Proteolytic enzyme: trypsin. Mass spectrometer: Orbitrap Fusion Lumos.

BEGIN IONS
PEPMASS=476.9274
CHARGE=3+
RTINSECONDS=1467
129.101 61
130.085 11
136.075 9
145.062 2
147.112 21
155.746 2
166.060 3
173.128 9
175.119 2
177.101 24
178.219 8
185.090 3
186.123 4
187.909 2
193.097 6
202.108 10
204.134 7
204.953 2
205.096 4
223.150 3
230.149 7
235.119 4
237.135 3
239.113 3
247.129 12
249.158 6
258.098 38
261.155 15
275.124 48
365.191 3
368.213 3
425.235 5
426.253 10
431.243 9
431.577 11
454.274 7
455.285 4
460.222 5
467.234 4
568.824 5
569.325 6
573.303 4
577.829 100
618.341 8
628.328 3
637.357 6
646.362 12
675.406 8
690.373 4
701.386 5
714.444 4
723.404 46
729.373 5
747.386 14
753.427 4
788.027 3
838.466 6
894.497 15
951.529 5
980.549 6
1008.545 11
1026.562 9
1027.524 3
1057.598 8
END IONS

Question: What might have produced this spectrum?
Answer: HHPSIRPTLEGGK
Assignment confidence: very high, 99%

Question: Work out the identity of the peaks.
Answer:
y1-H2O: 129.101
y1-NH3: 130.085
y1: 147.112
y2-H2O: 186.123
y2: 204.134
a2: 247.129
y3: 261.155
b2: 275.124
y12³⁺: 431.243
y12³⁺+i: 431.577
internal PSIR: 454.274
y11-H2O²⁺: 568.824
y11²⁺: 577.829
y12-H2O²⁺: 637.357
y12²⁺: 646.362
y7: 701.386
y10: 1057.598